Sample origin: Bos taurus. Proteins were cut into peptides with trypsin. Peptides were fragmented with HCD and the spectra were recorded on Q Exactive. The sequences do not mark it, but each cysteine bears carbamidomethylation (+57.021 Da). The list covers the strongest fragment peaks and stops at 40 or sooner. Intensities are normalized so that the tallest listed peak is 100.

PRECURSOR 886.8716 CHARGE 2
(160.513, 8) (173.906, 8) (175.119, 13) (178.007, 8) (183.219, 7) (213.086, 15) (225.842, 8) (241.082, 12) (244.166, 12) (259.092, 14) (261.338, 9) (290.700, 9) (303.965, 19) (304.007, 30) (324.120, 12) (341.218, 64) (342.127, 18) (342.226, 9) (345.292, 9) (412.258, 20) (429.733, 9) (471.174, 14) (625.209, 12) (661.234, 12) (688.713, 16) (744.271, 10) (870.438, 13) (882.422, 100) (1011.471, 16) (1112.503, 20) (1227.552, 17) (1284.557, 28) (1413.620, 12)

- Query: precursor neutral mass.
  Neutral mass: 1771.729 Da; formula: (m/z − 1.00728) × 2.

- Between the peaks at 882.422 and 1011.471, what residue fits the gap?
  Delta = 129.049; match: glutamate (E) (residue mass 129.043).

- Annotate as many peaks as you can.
  y8 (882.422), y3 (341.218), y12 (1284.557), y4 (412.258), y10 (1112.503), b3-H2O (342.127), y11 (1227.552), y9 (1011.471), b2-H2O (213.086), b4-H2O (471.174), internal EE (259.092), y13 (1413.620), y2 (244.166), b6 (661.234), internal EE-H2O (241.082), b7-H2O (744.271)

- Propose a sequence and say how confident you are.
  #1 ETEEGDTEPEEDAPPK (prob. 99%)